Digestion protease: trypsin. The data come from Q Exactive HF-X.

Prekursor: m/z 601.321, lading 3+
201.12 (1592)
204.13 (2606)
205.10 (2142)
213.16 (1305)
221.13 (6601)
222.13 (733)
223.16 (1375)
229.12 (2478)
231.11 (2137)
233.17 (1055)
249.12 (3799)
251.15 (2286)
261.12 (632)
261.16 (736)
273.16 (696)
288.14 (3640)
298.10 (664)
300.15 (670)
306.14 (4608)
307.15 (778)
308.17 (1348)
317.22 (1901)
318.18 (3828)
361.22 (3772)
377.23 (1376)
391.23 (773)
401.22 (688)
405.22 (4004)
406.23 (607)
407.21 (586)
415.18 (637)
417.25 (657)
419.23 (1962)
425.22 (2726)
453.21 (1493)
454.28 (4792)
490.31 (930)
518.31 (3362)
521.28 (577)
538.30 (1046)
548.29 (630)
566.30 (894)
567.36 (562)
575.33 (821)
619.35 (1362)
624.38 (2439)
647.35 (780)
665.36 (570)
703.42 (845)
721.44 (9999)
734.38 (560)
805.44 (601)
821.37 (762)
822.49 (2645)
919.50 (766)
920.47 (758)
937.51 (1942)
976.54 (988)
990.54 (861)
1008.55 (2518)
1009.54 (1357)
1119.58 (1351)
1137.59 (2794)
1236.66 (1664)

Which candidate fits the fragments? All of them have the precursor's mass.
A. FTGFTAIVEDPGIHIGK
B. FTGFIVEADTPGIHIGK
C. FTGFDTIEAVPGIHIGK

Chosen: B (FTGFIVEADTPGIHIGK). b and y ions matched in the spectrum: 9 for A, 16 for B and 9 for C.

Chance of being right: 99%
Marked peaks: 721.44 (y7); 221.13 (a2); 454.28 (y4); 306.14 (b3); 318.18 (internal GFI); 249.12 (b2); 361.22 (y7 2+); 288.14 (b3-H2O); 518.31 (internal PGIHI); 1137.59 (y11); 425.22 (a4); 822.49 (y8); 1008.55 (y10); 229.12 (internal VE); 624.38 (y6); 251.15 (internal IH); 231.11 (b2-H2O); 419.23 (internal TGFI); 937.51 (y9); 317.22 (y3); 1236.66 (y12); 453.21 (b4); 1119.58 (y11-H2O); 308.17 (internal GIH); 213.16 (internal IV); 538.30 (a5); 566.30 (b5); 990.54 (y10-H2O); 575.33 (internal PGIHIG); 647.35 (b6-H2O); 919.50 (y9-H2O); 920.47 (y9-NH3); 261.16 (internal FI); 417.25 (internal GFIV); 415.18 (internal VEAD); 548.29 (b5-H2O); 665.36 (b6); 567.36 (y5); 734.38 (b14-H2O 2+)